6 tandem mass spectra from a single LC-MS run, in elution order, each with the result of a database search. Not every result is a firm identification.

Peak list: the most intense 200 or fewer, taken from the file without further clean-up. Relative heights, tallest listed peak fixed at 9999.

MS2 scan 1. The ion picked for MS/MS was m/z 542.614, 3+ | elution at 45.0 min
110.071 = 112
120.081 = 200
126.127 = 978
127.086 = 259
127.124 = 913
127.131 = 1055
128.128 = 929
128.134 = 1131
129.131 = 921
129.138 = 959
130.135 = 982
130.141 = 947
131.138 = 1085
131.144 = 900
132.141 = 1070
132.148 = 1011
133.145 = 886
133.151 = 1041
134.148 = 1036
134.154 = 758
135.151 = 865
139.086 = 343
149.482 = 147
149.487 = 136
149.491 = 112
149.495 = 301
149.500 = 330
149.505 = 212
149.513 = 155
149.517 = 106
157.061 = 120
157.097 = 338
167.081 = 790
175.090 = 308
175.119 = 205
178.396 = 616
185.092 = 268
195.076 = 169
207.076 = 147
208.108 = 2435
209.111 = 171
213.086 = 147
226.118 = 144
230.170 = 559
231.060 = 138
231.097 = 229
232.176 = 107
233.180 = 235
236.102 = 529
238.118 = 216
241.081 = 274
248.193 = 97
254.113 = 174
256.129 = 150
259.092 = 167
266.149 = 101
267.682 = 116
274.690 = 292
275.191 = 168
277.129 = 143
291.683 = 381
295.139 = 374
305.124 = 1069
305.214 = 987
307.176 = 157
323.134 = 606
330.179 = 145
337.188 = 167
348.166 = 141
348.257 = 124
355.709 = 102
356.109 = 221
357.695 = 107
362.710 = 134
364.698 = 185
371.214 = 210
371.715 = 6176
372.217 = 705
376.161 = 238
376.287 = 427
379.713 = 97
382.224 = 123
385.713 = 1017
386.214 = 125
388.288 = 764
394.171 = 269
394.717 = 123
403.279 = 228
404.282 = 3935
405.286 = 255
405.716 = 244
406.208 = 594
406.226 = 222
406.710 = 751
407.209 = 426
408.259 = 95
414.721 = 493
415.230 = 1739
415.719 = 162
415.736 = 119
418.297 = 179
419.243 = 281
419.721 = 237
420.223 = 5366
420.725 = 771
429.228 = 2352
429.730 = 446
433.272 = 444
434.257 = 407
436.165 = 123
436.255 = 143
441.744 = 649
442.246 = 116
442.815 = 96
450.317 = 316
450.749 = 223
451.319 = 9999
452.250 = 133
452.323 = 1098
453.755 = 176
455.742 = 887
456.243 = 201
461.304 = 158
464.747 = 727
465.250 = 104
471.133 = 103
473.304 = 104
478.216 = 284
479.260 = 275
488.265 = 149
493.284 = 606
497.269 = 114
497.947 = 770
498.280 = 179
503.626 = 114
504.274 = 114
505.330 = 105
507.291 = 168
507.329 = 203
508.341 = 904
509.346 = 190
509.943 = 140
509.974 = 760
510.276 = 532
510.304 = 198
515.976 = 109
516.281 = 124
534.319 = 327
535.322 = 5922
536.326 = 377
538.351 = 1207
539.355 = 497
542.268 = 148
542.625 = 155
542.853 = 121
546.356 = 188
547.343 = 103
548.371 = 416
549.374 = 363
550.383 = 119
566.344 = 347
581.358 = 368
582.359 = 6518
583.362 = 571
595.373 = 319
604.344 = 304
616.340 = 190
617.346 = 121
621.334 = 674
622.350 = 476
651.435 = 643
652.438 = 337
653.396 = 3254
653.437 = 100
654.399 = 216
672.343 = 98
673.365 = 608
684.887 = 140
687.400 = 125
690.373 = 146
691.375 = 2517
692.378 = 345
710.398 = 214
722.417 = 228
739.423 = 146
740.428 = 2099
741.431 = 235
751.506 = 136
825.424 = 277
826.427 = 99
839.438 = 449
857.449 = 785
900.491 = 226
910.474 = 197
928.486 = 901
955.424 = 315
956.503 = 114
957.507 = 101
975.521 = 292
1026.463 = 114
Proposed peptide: [TMTpro]-VMSS[Phospho]PSAMK[TMTpro] 0.99
Calculated monoisotopic mass: 1624.8215 Da; Share of listed intensity explained: 50%
Fragment ions:
451.319,y_1
582.359,y_2
535.322,b_2
404.282,b_1
653.396,y_3
691.375,b_4-H3PO4
740.428,y_4
128.134,tag reporter
452.323,y_1 13C
131.138,tag reporter
132.141,tag reporter
127.131,tag reporter
133.151,tag reporter
134.148,tag reporter
132.148,tag reporter
305.214,tag ion
130.135,tag reporter
126.127,tag reporter
129.138,tag reporter
130.141,tag reporter
128.128,tag reporter
129.131,tag reporter
127.124,tag reporter
131.144,tag reporter
133.145,tag reporter
135.151,tag reporter
167.081,internal-PS-H2O
134.154,tag reporter
583.362,y_2 13C
622.350,b_3
376.287,a_1
291.683,y_2^2
536.326,b_2 13C
692.378,b_4-H3PO4 13C
157.097,internal-PS-CO
955.424,b_6-H2O
604.344,b_3-H2O
419.243,y_5^2
185.092,internal-PS
405.286,b_1 13C
741.431,y_4 13C
722.417,y_4-H2O
238.118,internal-PSA-H2O
654.399,y_3 13C
507.329,a_2
453.755,y_6-H3PO4^2
256.129,internal-PSA
497.269,y_7-H3PO4^2
1026.463,b_7-H2O

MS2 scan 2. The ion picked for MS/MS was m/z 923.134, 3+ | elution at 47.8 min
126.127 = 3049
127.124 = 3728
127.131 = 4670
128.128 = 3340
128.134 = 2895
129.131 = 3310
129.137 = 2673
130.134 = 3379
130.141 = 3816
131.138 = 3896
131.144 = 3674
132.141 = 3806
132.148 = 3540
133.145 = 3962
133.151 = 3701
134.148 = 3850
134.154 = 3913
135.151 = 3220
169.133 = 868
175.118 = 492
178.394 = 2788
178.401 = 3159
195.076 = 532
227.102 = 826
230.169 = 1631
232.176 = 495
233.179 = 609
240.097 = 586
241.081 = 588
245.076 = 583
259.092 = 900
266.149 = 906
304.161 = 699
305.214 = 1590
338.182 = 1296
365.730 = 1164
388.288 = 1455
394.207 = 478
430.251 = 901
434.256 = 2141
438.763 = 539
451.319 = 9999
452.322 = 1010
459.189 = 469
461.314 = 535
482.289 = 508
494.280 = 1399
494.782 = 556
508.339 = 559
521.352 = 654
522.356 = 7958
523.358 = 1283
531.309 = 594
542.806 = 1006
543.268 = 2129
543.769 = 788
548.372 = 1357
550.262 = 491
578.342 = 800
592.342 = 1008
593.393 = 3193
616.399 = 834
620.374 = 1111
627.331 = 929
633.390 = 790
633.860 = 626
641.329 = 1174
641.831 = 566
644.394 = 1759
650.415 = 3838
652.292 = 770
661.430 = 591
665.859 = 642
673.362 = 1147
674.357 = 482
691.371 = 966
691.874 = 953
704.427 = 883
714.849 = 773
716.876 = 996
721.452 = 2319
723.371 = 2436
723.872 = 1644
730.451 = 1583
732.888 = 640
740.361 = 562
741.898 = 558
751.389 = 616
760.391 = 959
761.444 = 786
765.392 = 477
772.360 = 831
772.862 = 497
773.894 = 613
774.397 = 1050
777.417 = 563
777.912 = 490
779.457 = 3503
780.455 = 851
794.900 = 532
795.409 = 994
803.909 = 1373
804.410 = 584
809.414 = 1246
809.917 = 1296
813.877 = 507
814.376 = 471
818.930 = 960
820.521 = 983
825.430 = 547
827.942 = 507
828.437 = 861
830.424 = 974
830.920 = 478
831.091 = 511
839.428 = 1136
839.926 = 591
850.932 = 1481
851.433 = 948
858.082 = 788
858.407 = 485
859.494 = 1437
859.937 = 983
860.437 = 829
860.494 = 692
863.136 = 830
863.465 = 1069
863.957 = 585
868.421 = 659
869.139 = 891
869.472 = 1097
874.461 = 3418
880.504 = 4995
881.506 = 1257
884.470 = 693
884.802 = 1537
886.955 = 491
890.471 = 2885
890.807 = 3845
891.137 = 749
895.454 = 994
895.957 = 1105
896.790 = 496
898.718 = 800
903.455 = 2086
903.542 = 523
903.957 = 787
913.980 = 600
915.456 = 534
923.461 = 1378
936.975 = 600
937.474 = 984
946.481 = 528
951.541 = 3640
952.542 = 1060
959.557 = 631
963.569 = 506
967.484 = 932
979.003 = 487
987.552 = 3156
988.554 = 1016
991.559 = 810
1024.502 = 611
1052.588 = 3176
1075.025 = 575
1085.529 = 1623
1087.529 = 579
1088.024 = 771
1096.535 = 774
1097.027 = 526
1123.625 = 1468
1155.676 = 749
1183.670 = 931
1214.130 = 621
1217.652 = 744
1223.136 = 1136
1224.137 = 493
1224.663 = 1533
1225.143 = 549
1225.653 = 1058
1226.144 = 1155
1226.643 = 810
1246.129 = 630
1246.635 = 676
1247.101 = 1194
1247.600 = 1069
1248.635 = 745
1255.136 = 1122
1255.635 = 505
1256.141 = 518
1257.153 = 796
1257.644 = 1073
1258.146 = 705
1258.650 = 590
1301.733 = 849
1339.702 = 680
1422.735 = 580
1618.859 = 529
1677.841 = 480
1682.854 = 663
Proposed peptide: [TMTpro]-RSLS[Phospho]EQPVM[Oxidation]DTATATEQAK[TMTpro] 0.75; alternatively [TMTpro]-RS[Phospho]LSEQPVM[Oxidation]DTATATEQAK[TMTpro] 0.25
Fragment ions, assuming the first:
451.319,y_1
522.356,y_2
880.504,y_5
127.131,tag reporter
133.145,tag reporter
134.154,tag reporter
131.138,tag reporter
134.148,tag reporter
890.807,p-H3PO4^3 13C
650.415,y_3
130.141,tag reporter
132.141,tag reporter
127.124,tag reporter
133.151,tag reporter
131.144,tag reporter
951.541,y_6
132.148,tag reporter
779.457,y_4
130.134,tag reporter
128.128,tag reporter
129.131,tag reporter
135.151,tag reporter
1052.588,y_7
987.552,b_6-H3PO4
126.127,tag reporter
128.134,tag reporter
890.471,p-H3PO4^3
129.137,tag reporter
723.371,b_10-H3PO4^2
543.268,b_6^2
723.872,b_10-H3PO4^2 13C
1085.529,b_6
305.214,tag ion
730.451,b_4-H3PO4
1224.663,y_9
1123.625,y_8
859.494,b_5-H3PO4
494.280,b_6-H3PO4^2
809.917,b_12-H3PO4^2 13C
523.358,y_2 13C
881.506,y_5 13C
809.414,b_12-H3PO4^2
641.329,b_8^2
365.730,b_4-H3PO4^2
895.957,b_14-H3PO4^2 13C
952.542,y_6 13C
774.397,b_11-H3PO4^2 13C
988.554,b_6-H3PO4 13C
452.322,y_1 13C
592.342,b_8-H3PO4^2
542.806,b_7-H3PO4^2
895.454,b_14-H3PO4^2
859.937,b_13-H3PO4^2
1183.670,b_8-H3PO4
430.251,b_5-H3PO4^2
780.455,y_4 13C
772.360,b_10^2
860.437,b_13-H3PO4^2 13C
633.390,y_3-NH3
543.769,b_6^2 13C
761.444,y_4-H2O
714.849,b_9^2
891.137,p-H3PO4^3 13C2
860.494,b_5-H3PO4 13C
1339.702,y_10
1682.854,y_13
665.859,b_9-H3PO4^2
773.894,b_11-H3PO4^2
661.430,b_3
1422.735,y_11-CH4SO
641.831,b_8^2 13C
494.782,b_6-H3PO4^2 13C
461.314,b_1
1618.859,y_13-CH4SO
813.877,b_11-H2O^2
772.862,b_10^2 13C
814.376,b_11-H2O^2 13C
459.189,internal-PVM[Oxidation]D

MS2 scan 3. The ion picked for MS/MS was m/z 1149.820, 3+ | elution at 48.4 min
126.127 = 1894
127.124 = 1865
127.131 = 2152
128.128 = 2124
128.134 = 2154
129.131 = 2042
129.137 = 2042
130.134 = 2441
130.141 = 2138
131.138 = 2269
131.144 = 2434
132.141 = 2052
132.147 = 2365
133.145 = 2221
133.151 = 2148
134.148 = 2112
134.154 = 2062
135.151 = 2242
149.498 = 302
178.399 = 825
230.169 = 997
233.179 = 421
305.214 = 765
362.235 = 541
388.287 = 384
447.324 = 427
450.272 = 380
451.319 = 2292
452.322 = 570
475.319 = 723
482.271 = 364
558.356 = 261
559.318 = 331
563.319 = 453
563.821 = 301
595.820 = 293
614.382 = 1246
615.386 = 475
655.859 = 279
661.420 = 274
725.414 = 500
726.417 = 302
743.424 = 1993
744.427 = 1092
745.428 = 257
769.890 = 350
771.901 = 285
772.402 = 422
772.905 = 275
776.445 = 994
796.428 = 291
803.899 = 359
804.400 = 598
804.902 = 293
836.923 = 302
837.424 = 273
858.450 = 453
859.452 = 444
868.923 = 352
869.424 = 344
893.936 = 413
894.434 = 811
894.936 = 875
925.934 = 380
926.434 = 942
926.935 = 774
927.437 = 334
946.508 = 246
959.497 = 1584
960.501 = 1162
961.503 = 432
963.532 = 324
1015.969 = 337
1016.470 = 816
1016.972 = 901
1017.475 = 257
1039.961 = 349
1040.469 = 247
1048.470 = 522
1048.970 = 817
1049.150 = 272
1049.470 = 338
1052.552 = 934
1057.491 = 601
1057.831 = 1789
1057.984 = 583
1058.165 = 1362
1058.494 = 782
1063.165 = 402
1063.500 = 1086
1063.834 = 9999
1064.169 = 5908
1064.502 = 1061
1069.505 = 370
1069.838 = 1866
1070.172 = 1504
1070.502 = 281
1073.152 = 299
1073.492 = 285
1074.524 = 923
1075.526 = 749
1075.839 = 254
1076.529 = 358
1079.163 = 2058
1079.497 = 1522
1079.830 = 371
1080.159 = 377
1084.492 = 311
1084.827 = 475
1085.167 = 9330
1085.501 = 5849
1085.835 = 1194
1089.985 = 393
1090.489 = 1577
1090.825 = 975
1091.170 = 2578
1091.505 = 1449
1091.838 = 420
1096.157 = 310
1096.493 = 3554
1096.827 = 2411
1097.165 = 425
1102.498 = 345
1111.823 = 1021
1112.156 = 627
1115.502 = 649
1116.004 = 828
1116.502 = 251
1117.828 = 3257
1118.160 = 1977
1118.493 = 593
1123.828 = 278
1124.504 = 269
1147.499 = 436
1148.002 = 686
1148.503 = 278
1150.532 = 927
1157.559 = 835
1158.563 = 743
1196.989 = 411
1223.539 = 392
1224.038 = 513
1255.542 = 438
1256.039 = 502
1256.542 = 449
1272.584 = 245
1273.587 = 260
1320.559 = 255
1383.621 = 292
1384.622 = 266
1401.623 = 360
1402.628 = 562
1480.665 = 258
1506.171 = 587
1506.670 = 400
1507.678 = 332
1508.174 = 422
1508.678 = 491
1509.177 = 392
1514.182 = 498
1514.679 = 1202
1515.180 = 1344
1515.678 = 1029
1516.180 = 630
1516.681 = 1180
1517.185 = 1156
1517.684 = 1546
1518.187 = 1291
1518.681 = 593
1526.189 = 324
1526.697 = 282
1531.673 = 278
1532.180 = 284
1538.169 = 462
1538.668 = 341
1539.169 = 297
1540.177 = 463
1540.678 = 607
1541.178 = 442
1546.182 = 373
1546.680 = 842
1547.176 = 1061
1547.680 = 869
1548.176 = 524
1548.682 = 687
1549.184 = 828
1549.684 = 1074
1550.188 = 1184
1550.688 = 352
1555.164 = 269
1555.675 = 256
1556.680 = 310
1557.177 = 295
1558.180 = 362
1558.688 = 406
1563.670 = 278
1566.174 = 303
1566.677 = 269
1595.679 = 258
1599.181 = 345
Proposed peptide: [TMTpro]-GLM[Oxidation]AGGRPEGQYS[Phospho]EDEDT[Phospho]DTDEYK[TMTpro] 0.98
Calculated monoisotopic mass: 3446.4396 Da; Share of listed intensity explained: 33%
Fragment ions:
130.134,tag reporter
131.144,tag reporter
132.147,tag reporter
451.319,y_1
131.138,tag reporter
135.151,tag reporter
133.145,tag reporter
128.134,tag reporter
127.131,tag reporter
133.151,tag reporter
130.141,tag reporter
128.128,tag reporter
134.148,tag reporter
134.154,tag reporter
132.141,tag reporter
129.131,tag reporter
129.137,tag reporter
743.424,y_3
126.127,tag reporter
127.124,tag reporter
959.497,y_5
614.382,y_2
960.501,y_5 13C
744.427,y_3 13C
1074.524,y_6
1157.559,y_7-H3PO4
305.214,tag ion
1075.526,y_6 13C
1158.563,y_7-H3PO4 13C
475.319,b_2
1057.491,y_6-NH3
804.400,b_13-H3PO4^2 13C
452.322,y_1 13C
1402.628,y_9-H3PO4 13C
362.235,b_1
725.414,y_3-H2O
615.386,y_2 13C
858.450,y_4
1256.542,y_7 13C
859.452,y_4 13C
1255.542,y_7
961.503,y_5 13C2
447.324,a_2
925.934,b_15-H3PO4^2
482.271,b_7^2
1401.623,y_9-H3PO4
803.899,b_13-H3PO4^2
1076.529,y_6 13C2
963.532,b_7
726.417,y_3-H2O 13C
804.902,b_13-H3PO4^2 13C2
558.356,b_3-CH4SO
1273.587,y_8-H3PO4 13C
745.428,y_3 13C2
946.508,b_7-NH3
1272.584,y_8-H3PO4

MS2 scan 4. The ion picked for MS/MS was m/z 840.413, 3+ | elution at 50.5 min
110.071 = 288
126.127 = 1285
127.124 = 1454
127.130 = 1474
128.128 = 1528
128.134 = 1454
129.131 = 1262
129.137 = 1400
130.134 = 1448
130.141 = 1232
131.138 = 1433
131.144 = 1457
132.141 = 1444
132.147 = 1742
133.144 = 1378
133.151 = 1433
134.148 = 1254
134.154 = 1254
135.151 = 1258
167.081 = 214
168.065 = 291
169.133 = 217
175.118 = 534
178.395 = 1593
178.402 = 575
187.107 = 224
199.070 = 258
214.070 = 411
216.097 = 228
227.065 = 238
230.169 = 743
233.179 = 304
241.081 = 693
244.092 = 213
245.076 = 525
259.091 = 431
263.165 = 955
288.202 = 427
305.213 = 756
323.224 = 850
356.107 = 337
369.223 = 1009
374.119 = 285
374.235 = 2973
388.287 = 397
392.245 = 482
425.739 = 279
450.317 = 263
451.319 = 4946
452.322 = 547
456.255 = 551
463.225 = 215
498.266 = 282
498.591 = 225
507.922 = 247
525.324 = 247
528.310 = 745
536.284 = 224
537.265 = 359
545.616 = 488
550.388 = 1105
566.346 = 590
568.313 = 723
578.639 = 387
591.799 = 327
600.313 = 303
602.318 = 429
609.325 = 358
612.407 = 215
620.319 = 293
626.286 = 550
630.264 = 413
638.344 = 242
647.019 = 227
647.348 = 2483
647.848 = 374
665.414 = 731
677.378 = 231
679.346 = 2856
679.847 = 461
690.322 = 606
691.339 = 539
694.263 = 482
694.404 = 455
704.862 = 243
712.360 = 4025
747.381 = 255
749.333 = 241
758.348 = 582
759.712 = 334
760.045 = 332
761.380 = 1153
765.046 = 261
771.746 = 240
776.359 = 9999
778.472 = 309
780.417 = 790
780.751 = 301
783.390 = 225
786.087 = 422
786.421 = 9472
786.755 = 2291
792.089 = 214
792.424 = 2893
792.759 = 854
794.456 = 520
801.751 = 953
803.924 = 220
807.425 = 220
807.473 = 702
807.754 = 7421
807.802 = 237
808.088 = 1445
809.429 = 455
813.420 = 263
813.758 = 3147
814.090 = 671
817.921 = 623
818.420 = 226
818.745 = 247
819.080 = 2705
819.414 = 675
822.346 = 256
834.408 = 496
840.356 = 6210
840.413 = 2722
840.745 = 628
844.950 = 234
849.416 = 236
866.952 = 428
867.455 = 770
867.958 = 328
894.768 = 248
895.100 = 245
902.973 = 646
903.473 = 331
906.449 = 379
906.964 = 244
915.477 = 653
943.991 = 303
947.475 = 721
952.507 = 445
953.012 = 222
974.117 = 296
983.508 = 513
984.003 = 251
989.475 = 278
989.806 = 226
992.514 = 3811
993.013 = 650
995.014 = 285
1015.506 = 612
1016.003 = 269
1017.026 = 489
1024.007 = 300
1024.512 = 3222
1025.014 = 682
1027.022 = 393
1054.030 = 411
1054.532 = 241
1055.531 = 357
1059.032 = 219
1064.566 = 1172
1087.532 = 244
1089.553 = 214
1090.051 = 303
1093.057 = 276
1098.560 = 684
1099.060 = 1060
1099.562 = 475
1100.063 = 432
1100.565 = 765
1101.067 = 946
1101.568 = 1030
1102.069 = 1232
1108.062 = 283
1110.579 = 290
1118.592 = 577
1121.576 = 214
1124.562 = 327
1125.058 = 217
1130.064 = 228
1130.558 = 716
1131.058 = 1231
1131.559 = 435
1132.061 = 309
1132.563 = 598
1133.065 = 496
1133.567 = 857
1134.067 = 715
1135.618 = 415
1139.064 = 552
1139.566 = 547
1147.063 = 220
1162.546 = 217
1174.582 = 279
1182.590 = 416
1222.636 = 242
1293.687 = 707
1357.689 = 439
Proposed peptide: [TMTpro]-S[Phospho]PGPPQVDGTPTM[Oxidation]SLERPPR 0.90
Calculated monoisotopic mass: 2518.2212 Da; Share of listed intensity explained: 40%
Fragment ions:
807.754,p-H3PO4^3
992.514,y_19-CH4SO^2
1024.512,y_19^2
679.346,y_12^2
840.413,p^3
819.080,p-CH4SO^3
647.348,y_12-CH4SO^2
132.147,tag reporter
128.128,tag reporter
127.130,tag reporter
131.144,tag reporter
127.124,tag reporter
128.134,tag reporter
130.134,tag reporter
808.088,p-H3PO4^3 13C
132.141,tag reporter
131.138,tag reporter
133.151,tag reporter
129.137,tag reporter
133.144,tag reporter
126.127,tag reporter
129.131,tag reporter
135.151,tag reporter
134.148,tag reporter
134.154,tag reporter
130.141,tag reporter
1064.566,b_8-H3PO4
369.223,y_3
263.165,y_4^2
305.213,tag ion
528.310,b_3-H3PO4
568.313,y_10-CH4SO^2
947.475,y_17^2
1293.687,y_12-CH4SO
1025.014,y_19^2 13C
819.414,p-CH4SO^3 13C
915.477,y_17-CH4SO^2
993.013,y_19-CH4SO^2 13C
840.745,p^3 13C
1015.506,y_19-H2O^2
626.286,b_3
175.118,y_1
983.508,y_8-H2O
834.408,p-H2O^3
679.847,y_12^2 13C
1357.689,y_12
1182.590,y_10-NH3
1135.618,y_10-CH4SO
1027.022,b_17-H3PO4^2
647.848,y_12-CH4SO^2 13C
537.265,internal-PPQVD
591.799,y_10-NH3^2
600.313,y_10^2
1016.003,y_19-H2O^2 13C
525.324,y_4
1222.636,b_10-H3PO4
1162.546,b_8

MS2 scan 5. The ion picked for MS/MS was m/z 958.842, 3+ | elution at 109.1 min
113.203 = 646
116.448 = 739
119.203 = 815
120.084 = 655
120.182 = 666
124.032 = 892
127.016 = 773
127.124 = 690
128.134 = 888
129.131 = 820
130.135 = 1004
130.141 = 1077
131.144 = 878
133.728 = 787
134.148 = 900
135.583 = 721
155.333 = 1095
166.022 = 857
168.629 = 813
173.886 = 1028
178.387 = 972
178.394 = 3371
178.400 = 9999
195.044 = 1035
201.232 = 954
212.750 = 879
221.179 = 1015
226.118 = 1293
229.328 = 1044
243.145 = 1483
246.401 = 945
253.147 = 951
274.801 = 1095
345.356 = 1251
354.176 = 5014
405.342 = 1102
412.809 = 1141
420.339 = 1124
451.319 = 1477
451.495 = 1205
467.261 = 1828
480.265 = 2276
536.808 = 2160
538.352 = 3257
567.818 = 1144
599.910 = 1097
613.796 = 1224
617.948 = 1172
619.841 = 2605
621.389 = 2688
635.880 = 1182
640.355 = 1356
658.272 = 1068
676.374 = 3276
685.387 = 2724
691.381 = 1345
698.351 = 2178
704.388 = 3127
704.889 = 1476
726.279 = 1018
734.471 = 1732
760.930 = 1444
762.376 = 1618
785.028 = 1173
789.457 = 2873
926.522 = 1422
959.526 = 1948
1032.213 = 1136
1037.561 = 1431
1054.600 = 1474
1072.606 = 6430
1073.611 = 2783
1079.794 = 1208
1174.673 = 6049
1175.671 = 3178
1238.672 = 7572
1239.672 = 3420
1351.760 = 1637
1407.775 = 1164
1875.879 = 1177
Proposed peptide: [TMTpro]-FSHLTS[Phospho]LPQQLPSQQLM[Oxidation]SK[TMTpro] 0.80; alternatively [TMTpro]-FSHLT[Phospho]SLPQQLPSQQLM[Oxidation]SK[TMTpro] 0.20
Fragment ions, assuming the first:
1238.672,y_8
1072.606,b_7-H3PO4
1174.673,y_8-CH4SO
354.176,internal-PQQ
1239.672,y_8 13C
676.374,b_3
538.352,y_2
1175.671,y_8-CH4SO 13C
789.457,b_4
1073.611,b_7-H3PO4 13C
685.387,y_3
621.389,y_3-CH4SO
619.841,y_8^2
480.265,b_6-H3PO4^2
698.351,b_9^2
536.808,b_7-H3PO4^2
467.261,internal-LPQQ
734.471,y_4-CH4SO
1351.760,y_9
762.376,b_10^2
451.319,y_1
1037.561,y_6-NH3
926.522,y_5
130.141,tag reporter
130.135,tag reporter
134.148,tag reporter
128.134,tag reporter
131.144,tag reporter
129.131,tag reporter
127.124,tag reporter

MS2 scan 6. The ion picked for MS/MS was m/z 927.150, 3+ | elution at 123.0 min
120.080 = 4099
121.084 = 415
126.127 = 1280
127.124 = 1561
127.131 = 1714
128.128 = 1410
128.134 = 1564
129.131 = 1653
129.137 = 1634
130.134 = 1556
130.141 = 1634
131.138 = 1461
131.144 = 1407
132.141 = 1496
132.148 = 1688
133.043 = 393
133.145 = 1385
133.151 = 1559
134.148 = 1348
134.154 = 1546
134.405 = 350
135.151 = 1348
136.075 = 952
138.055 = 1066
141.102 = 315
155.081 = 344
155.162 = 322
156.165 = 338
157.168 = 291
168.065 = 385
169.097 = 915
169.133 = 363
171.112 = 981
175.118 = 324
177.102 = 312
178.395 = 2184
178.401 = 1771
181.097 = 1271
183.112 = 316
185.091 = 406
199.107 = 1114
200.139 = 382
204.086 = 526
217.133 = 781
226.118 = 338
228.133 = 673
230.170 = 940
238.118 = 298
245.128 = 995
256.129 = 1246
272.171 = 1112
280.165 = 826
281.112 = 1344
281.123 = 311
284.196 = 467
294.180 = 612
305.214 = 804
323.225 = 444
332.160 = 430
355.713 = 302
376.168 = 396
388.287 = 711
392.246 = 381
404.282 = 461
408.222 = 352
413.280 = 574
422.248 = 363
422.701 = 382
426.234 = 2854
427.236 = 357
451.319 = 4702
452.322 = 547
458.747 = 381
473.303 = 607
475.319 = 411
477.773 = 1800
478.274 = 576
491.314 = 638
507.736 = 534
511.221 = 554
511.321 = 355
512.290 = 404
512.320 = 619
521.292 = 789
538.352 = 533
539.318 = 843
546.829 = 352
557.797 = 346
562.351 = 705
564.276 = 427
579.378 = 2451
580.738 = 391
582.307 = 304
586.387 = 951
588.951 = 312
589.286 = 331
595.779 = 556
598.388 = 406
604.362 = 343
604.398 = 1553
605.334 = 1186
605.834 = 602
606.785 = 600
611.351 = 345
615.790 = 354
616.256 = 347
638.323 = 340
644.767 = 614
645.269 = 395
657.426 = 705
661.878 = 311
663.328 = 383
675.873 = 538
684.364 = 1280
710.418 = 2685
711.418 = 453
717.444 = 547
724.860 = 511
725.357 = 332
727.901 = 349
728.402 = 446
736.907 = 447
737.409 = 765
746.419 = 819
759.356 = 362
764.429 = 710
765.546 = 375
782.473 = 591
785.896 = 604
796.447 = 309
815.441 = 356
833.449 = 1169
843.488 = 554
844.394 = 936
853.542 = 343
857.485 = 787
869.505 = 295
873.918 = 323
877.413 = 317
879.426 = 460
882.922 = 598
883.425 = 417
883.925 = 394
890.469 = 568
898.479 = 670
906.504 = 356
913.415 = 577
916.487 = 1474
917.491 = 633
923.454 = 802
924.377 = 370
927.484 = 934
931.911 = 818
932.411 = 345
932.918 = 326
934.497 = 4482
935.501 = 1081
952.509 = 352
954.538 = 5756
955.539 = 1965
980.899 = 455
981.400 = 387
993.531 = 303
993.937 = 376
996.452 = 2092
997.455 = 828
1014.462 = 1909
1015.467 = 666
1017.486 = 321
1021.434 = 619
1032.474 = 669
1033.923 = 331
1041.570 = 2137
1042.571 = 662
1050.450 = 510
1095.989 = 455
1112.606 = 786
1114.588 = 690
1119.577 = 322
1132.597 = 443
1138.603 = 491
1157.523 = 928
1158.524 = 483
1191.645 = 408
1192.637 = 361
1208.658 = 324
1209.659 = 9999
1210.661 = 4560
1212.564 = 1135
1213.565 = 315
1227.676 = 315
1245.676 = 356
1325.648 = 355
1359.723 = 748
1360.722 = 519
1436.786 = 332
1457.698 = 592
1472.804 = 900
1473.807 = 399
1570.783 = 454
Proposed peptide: [TMTpro]-S[Phospho]VLC[Carbamidomethyl]STPTINIPASPFMQK[TMTpro] 0.65; alternatively [TMTpro]-SVLC[Carbamidomethyl]ST[Phospho]PTINIPASPFMQK[TMTpro] 0.20; alternatively [TMTpro]-SVLC[Carbamidomethyl]S[Phospho]TPTINIPASPFMQK[TMTpro] 0.15
Fragment ions, assuming the first:
1209.659,y_8
954.538,y_5
451.319,y_1
1210.661,y_8 13C
934.497,b_6-H3PO4
120.080,immonium F
426.234,internal-PTIN
710.418,y_3
579.378,y_2
1041.570,y_6
955.539,y_5 13C
1014.462,b_6-H2O
477.773,y_5^2
127.131,tag reporter
132.148,tag reporter
129.131,tag reporter
129.137,tag reporter
130.141,tag reporter
128.134,tag reporter
127.124,tag reporter
133.151,tag reporter
130.134,tag reporter
134.154,tag reporter
132.141,tag reporter
131.138,tag reporter
128.128,tag reporter
131.144,tag reporter
133.145,tag reporter
134.148,tag reporter
135.151,tag reporter
126.127,tag reporter
684.364,b_3
181.097,internal-TP-H2O
256.129,internal-PAS
605.334,y_8^2
833.449,b_5-H3PO4
1212.564,b_8-H2O
199.107,internal-TP
935.501,b_6-H3PO4 13C
245.128,internal-PF
171.112,internal-TP-CO
586.387,b_3-H3PO4
844.394,b_4
169.097,internal-PA
1472.804,b_11-H3PO4
539.318,internal-PTINI
746.419,b_4-H3PO4
305.214,tag ion
521.292,y_6^2
857.485,y_4
1112.606,y_7
217.133,internal-PF-CO
1359.723,b_10-H3PO4
562.351,y_2-NH3
228.133,internal-IN
1032.474,b_6
1015.467,b_6-H2O 13C
1042.571,y_6 13C
473.303,b_2-H3PO4
605.834,y_8^2 13C
1457.698,b_10
913.415,b_5-H2O
478.274,y_5^2 13C
452.322,y_1 13C
1360.722,b_10-H3PO4 13C
1570.783,b_11
711.418,y_3 13C
1132.597,b_8-H3PO4
332.160,internal-SPF
121.084,immonium F 13C
1191.645,y_8-H2O
185.091,internal-SP
1473.807,b_11-H3PO4 13C
376.168,internal-PFM
133.043,immonium C(cam)
200.139,internal-IN-CO
427.236,internal-PTIN 13C
1245.676,b_9-H3PO4
1325.648,b_9-H2O
1436.786,y_10
1213.565,b_8-H2O 13C
141.102,internal-PA-CO
661.878,y_9^2
355.713,y_3^2
238.118,internal-PAS-H2O

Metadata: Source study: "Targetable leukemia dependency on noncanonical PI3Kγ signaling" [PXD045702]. Biological source: Homo sapiens. Conditions of this sample: extract: phosphopeptide enrichment (Fe-NTA). Proteolysis: trypsin. MS2 spectra: HCD, acquired on Orbitrap Fusion Lumos.